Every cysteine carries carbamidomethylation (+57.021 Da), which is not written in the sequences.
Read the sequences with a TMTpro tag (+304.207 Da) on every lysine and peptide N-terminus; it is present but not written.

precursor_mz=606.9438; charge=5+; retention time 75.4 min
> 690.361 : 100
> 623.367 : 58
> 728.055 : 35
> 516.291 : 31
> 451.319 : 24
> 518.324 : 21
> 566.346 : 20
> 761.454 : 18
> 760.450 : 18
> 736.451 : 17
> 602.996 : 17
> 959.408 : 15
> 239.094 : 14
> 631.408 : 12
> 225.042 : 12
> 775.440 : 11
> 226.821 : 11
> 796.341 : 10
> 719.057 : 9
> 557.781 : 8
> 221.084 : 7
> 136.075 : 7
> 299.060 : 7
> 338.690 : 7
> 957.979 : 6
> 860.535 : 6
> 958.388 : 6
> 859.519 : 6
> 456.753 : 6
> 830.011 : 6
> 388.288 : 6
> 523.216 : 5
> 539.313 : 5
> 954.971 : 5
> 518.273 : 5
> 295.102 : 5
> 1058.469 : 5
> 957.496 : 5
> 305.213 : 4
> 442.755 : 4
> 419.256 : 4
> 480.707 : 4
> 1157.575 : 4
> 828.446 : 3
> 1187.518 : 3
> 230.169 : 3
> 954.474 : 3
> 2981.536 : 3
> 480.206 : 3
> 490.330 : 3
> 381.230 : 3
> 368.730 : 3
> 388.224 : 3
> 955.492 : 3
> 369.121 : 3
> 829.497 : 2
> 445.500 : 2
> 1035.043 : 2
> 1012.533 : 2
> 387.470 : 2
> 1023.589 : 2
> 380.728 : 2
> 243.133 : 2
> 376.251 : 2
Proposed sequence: AYHVHSDKPYFDLIIGDK
Confidence: confident
Mods: only the fixed ones
Formula: C123[13C]21H219N27[15N]6O37
Calculated mass: 3029.6796 Da
Mass error: +1.0 ppm
Matched intensity: 57%
Cleavages seen: 14 of 17
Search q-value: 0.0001
Precursor neutral mass: 3029.683 Da
Matched peaks:
451.319	y1
566.346	y2
623.367	y3
736.451	y4
368.730	y4^2
376.251	b1
539.313	b2
338.690	b3^2
775.440	b4
388.224	b4^2
456.753	b5^2
557.781	b7^2
516.291	b8^3
602.996	b10^3
1035.043	b12^2
690.361	b12^3
728.055	b13^3
523.216	internal PYFD
136.075	Y immonium
305.213	whole tag
Likely also present: GGVLEVYMGHYMR/3 at m/z 605.98, with b2 419.256, b3 518.324, b4 631.408, b5 760.450, b6 859.519

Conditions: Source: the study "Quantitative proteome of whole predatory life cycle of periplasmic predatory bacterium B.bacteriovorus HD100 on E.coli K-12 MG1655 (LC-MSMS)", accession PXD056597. Species sampled: Bdellovibrio bacteriovorus HD100. enzyme=trypsin. Instrument: Orbitrap Fusion Lumos.